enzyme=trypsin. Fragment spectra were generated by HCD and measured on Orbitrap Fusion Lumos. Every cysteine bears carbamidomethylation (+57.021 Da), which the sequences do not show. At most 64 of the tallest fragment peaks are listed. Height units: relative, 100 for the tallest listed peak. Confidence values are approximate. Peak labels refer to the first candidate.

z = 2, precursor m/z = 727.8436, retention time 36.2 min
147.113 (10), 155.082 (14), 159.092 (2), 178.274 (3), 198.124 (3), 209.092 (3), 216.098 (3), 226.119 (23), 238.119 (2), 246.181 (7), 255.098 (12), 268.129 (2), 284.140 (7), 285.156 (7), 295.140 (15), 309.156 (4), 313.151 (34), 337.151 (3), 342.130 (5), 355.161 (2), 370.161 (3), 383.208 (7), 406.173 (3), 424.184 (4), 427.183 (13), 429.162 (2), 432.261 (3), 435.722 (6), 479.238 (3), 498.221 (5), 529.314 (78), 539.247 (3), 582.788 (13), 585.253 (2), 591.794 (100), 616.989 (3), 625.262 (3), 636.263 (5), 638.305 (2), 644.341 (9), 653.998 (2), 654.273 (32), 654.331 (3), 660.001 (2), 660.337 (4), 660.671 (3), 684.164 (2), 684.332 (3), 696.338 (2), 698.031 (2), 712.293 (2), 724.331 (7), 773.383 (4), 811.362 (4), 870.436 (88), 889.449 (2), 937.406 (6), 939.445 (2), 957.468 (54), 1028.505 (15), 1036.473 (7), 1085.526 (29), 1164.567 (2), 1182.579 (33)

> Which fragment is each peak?
y1 +K = 147.113; y2 +V = 246.181; y3 +W = 432.261; y4 +P = 529.314; y5 +D = 644.341; y6 +E = 773.383; y7 +P = 870.436; y7++ = 435.722; y8 +S = 957.468; y8++ = 479.238; y9 +A = 1028.505; y10 +G = 1085.526; y11 +P = 1182.579; y11++ = 591.794; b3 +[+42.0106]-TEP = 370.161; b4 +G = 427.183; b5 +A = 498.221; b6 +S = 585.253; y11-H2O = 1164.567; y11-H2O++ = 582.788; b2-H2O = 255.098; PG internal = 155.082; GAS internal = 216.098; PGA internal = 226.119; PW internal = 284.140; PGAS internal = 313.151; PED internal = 342.130; EPGA internal = 355.161; PWV internal = 383.208; SPED internal = 429.162; PGASPE internal = 539.247; PEDPW internal = 625.262; PEDPWV internal = 724.331; W immonium = 159.092

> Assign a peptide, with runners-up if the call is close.
[+42.0106]-TEPGASPEDPWVK
Conf.: 0.99

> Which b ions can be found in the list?
b3, b4, b5 and b6.

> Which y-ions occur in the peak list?
y1, y2, y3, y4, y5, y6, y7, y8, y9, y10 and y11.

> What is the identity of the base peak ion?
The peak at m/z 591.794 belongs to y11++, i.e. the last 11 residues (PGASPEDPWVK), charge 2+.

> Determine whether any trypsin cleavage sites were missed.
None were missed.